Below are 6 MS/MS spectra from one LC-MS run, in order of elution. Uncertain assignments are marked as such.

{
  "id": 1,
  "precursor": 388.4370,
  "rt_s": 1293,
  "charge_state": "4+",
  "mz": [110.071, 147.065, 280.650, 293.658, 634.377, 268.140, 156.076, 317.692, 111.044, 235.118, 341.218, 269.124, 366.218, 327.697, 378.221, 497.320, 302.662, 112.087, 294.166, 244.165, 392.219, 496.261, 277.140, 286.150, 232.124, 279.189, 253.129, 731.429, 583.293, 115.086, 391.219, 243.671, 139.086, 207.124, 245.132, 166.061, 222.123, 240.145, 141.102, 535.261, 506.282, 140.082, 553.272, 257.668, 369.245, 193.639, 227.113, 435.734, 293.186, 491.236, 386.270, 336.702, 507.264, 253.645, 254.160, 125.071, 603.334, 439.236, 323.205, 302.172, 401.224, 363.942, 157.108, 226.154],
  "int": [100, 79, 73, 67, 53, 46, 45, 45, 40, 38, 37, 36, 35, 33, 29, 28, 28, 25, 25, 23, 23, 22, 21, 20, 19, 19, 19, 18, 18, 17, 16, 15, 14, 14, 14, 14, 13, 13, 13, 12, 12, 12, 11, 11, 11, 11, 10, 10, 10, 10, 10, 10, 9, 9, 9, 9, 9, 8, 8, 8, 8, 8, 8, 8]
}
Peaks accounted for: y1 +H = 156.076; y2 +P = 253.129; y4 +SR = 496.261; y5 +S = 583.293; b1 +[TMT6plex]-R = 386.270; b1(2+) = 193.639; b2(2+) +Q = 257.668; b3(2+) +A = 293.186; b4(2+) +S = 336.702; b5(2+) +E = 401.224; y2-H2O = 235.118; y3-H2O = 391.219; b4-H2O(2+) = 327.697; b5-H2O(2+) = 392.219; b6-H3PO4(2+) = 435.734; p-H3PO4(4+) = 363.942; imm(H) = 110.071; imm(R-NH3) = 112.087
Match: [TMT6plex]-RQASES[Phospho]SSRPH - 75%; alternatively [TMT6plex]-RQAS[Phospho]ESSSRPH - 25%
These differ only in where the modification sits.
Species: Homo sapiens
Neutral mass: 1549.719 Da

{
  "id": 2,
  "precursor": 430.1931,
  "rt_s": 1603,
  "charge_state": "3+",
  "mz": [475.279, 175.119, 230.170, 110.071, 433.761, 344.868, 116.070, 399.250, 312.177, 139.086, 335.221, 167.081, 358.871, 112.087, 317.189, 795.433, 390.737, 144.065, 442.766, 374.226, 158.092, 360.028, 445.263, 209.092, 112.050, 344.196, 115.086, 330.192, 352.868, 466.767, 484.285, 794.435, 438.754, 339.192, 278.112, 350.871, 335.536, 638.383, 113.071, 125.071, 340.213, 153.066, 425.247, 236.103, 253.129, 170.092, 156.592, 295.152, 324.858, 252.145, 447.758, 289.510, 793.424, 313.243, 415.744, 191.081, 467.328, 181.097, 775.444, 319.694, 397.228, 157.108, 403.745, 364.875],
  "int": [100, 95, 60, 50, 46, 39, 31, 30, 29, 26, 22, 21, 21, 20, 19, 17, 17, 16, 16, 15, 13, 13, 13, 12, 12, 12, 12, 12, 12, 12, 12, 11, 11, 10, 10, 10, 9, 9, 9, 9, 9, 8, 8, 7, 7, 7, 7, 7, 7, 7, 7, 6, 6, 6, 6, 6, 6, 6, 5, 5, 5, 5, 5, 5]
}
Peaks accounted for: y1 +R = 175.119; y2 +H = 312.177; y2(2+) = 156.592; y3(2+) +K[TMT6plex] = 335.221; y4(2+) +Q = 399.250; y1-H2O = 157.108; y1-NH3 = 158.092; y2-NH3 = 295.152; y4-NH3(2+) = 390.737; y5-H3PO4(2+) = 433.761; y6-H3PO4(2+) = 484.285; imm(H) = 110.071; imm(R-NH3) = 112.087; cleaved tag = 230.170
Match: [Acetyl]-T[Phospho]TS[Phospho]QK[TMT6plex]HR - 45%; alternatively [Acetyl]-TT[Phospho]S[Phospho]QK[TMT6plex]HR - 30%; alternatively [Acetyl]-T[Phospho]T[Phospho]SQK[TMT6plex]HR - 20%
These differ only in where the modification sits.
Species: Homo sapiens
Neutral mass: 1287.557 Da

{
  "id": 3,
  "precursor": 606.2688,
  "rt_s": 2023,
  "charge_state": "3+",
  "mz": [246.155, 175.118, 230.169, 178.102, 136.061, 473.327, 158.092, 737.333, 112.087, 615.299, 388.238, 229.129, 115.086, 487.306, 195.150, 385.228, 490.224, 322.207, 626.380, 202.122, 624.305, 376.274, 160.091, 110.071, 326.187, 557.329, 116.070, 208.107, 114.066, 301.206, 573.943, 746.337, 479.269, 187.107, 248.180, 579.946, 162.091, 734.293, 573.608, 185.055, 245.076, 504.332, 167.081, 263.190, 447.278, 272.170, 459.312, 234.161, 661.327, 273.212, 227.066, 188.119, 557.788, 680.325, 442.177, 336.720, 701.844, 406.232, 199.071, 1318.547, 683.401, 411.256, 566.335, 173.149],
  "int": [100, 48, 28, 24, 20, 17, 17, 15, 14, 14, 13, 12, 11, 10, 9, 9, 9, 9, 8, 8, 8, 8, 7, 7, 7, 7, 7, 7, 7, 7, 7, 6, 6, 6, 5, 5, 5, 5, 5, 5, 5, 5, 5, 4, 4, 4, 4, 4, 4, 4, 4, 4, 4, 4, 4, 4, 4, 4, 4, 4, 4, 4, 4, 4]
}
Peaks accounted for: y1 +R = 175.118; y2 +A = 246.155; y4 +ED = 490.224; y6 +ED = 734.293; b1 +[TMT6plex]-A = 301.206; b2 +S = 388.238; b3 +V = 487.306; b4(2+) +R = 322.207; y1-NH3 = 158.092; y2-NH3 = 229.129; b4-NH3 = 626.380; b5-NH3 = 683.401; b6-H3PO4(2+) = 385.228; b9-H3PO4(2+) = 557.788; b10-H3PO4(2+) = 615.299; b12-H3PO4(2+) = 737.333; a1 = 273.212; a3 = 459.312; p-H3PO4(3+) = 573.608; int. SV = 187.107; int. ED-H2O = 227.066; int. ED = 245.076; imm(R-NH3) = 112.087; cleaved tag = 230.169; p-H3PO4(3+)+i = 573.943
Match: [TMT6plex]-ASVRGS[Phospho]SEEDEDAR - 90%; alternatively [TMT6plex]-ASVRGSS[Phospho]EEDEDAR - 5%
These differ only in where the modification sits.
Theoretical neutral mass: 1815.7839 Da
Species: Homo sapiens
Neutral mass: 1815.785 Da
Residues the ladder does not order: G5-E8, E9-D10, E11-D12

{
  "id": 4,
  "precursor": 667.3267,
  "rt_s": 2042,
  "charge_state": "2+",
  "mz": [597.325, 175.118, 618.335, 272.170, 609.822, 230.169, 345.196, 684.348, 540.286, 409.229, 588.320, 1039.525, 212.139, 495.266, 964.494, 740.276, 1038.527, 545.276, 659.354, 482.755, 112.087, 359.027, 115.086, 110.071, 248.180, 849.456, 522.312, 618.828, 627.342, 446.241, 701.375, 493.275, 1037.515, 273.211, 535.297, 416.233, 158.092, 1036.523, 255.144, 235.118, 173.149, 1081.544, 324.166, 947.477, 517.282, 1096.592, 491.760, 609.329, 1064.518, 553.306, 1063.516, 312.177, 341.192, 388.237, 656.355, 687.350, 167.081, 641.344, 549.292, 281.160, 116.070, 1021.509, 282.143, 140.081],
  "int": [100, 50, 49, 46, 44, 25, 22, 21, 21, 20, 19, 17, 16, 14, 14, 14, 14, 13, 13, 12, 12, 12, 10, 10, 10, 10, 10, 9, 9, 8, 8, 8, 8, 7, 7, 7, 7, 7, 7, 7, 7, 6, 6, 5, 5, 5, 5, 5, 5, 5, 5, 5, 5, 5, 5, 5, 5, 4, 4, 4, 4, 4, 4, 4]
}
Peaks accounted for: y1 +R = 175.118; y2 +P = 272.170; b1 +[TMT6plex]-D = 345.196; b2 +A = 416.233; b3 +E = 545.276; b4 +R = 701.375; y1-NH3 = 158.092; y2-NH3 = 255.144; y3-H3PO4 = 341.192; y5-H3PO4 = 535.297; y8-H3PO4(2+) = 446.241; b4-NH3 = 684.348; b7-H3PO4 = 964.494; b7-H3PO4(2+) = 482.755; a2 = 388.237; a3 = 517.282; p-H3PO4(2+) = 618.335; imm(R-NH3) = 112.087; cleaved tag = 230.169
Match: [TMT6plex]-DAERPPS[Phospho]PR - 99%
Theoretical neutral mass: 1332.6390 Da
Species: Homo sapiens
Neutral mass: 1332.639 Da
Residues the ladder does not order: P5-S7

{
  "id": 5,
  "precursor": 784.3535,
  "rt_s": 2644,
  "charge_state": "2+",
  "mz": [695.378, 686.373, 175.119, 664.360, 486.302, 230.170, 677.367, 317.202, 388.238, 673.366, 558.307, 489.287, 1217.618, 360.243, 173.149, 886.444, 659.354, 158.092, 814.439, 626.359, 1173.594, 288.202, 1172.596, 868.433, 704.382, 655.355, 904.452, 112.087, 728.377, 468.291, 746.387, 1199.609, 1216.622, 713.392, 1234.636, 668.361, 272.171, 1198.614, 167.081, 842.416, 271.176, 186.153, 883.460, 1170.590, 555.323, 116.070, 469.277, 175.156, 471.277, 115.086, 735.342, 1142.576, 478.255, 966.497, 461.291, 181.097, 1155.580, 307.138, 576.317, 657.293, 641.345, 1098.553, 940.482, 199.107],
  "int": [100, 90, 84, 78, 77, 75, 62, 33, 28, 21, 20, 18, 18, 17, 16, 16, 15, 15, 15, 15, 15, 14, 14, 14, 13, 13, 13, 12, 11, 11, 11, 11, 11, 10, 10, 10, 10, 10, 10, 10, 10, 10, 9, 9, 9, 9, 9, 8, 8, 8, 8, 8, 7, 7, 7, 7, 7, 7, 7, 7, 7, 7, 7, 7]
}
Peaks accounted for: y1 +R = 175.119; y2 +L = 288.202; y4 +PT = 486.302; b1 +[TMT6plex]-S = 317.202; b2 +A = 388.238; b3 +T = 489.287; y1-NH3 = 158.092; y2-NH3 = 271.176; y4-H2O = 468.291; y4-NH3 = 469.277; y5-H3PO4 = 555.323; y6-H3PO4 = 626.359; y7-H3PO4 = 713.392; y8-H3PO4 = 814.439; b3-H2O = 471.277; b4-H3PO4 = 558.307; b5-H3PO4 = 659.354; b6-H3PO4 = 746.387; a2 = 360.243; a3 = 461.291; imm(R-NH3) = 112.087; cleaved tag = 230.170
Match: [TMT6plex]-SATS[Phospho]TSAS[Phospho]PTLR - 80%; alternatively [TMT6plex]-SATST[Phospho]SAS[Phospho]PTLR - 15%
These differ only in where the modification sits.
Species: Homo sapiens
Neutral mass: 1566.692 Da

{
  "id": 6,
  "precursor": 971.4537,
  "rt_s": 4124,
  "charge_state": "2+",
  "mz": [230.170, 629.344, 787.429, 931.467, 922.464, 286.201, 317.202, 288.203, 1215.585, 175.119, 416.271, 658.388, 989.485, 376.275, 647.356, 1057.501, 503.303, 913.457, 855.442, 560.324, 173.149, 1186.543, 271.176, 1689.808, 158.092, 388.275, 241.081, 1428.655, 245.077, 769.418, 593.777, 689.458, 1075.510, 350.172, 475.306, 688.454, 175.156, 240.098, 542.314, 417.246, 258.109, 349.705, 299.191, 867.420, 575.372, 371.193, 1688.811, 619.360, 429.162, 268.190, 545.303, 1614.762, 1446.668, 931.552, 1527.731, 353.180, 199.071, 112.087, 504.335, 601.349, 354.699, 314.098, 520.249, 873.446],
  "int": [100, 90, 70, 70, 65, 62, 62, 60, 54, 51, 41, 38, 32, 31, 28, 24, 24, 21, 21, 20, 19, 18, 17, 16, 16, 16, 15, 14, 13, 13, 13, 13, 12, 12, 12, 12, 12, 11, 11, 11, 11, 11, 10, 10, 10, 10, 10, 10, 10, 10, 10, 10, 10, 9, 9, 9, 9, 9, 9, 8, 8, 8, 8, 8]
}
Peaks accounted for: y1 +R = 175.119; y2 +L = 288.203; y3 +E = 417.246; y4 +Q = 545.303; y5 +L = 658.388; y6 +E = 787.429; y8 +SD = 989.485; y10 +PE = 1215.585; b1 +[TMT6plex]-S = 317.202; b2 +V = 416.271; b3 +S = 503.303; b4 +G = 560.324; y1-NH3 = 158.092; y2-NH3 = 271.176; y6-H2O = 769.418; y13-H3PO4 = 1428.655; y14-H3PO4 = 1527.731; b4-H2O = 542.314; b5-H3PO4 = 629.344; b7-H3PO4 = 855.442; b9-H3PO4 = 1057.501; b10-H3PO4 = 1186.543; a2 = 388.275; a3 = 475.306; p-H3PO4(2+) = 922.464; int. QE-H2O = 240.098; int. DE = 245.077; int. QE = 258.109; int. ELQ-H2O = 353.180; int. ELQ = 371.193; int. PESD = 429.162; imm(R-NH3) = 112.087; cleaved tag = 230.170
Match: [TMT6plex]-SVSGS[Phospho]PESDELQELR - 99%
Theoretical neutral mass: 1940.8931 Da
Species: Homo sapiens
Neutral mass: 1940.893 Da
Residues the ladder does not order: P6-E7, S8-D9

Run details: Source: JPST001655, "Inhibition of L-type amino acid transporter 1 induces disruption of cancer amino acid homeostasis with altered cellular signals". Biological source: Homo sapiens. Conditions of this sample: material: biliary tract cancer cells; strain: KKU-100; time: 15 min; extract: Fe(III)-IMAC phosphopeptide enrichment. Protein cleavage by trypsin. Which instrument? Q Exactive.